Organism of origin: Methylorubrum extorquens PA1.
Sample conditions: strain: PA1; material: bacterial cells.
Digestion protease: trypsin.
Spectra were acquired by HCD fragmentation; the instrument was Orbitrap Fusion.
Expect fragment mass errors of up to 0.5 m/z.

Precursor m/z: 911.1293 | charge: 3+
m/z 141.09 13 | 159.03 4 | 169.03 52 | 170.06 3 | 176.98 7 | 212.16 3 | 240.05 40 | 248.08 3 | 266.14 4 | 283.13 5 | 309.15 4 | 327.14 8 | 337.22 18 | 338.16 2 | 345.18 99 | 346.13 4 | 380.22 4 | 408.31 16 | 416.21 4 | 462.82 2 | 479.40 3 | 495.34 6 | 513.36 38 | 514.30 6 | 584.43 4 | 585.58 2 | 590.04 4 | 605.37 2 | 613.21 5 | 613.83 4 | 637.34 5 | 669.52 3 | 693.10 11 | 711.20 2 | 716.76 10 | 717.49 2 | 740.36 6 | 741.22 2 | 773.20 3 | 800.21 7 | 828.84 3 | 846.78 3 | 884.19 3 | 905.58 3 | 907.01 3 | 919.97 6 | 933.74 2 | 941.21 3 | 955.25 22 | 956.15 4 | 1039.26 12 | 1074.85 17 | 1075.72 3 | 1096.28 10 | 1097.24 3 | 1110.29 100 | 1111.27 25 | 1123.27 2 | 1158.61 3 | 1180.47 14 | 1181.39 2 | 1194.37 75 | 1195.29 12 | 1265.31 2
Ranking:
  TGAPRRPGMPSFSQQPAAAPAAAPAPAAS (0.90)
Calculated monoisotopic mass: 2730.3660 Da | Error: +0.0 ppm | Intensity explained: 61% | From protein: Small ribosomal subunit protein bS21 (rpsU, A0A2N9ALY4) | Location: 80-108 | Organism: Methylorubrum extorquens | Stretches of unproven order: T1-P4, R5-Q15, P16-A17, P20-A21, A28-S29
Fragment annotation: 176.98: y(2) | 248.08: y(3) | 345.18: y(4) | 416.21: y(5) | 513.36: y(6) | 584.43: y(7) | 327.14: b(4) | 800.21: b(15)(2+) | 884.19: b(17)(2+) | 955.25: b(19)(2+) | 1039.26: b(21)(2+) | 693.10: b(21)(3+) | 1074.85: b(22)(2+) | 716.76: b(22)(3+) | 1110.29: b(23)(2+) | 1158.61: b(24)(2+) | 1194.37: b(25)(2+) | 495.34: y(6)-18 | 141.09: b(2)-18 | 212.16: b(3)-18 | 309.15: b(4)-18 | 514.30: y(6) 13C | 585.58: y(7) 13C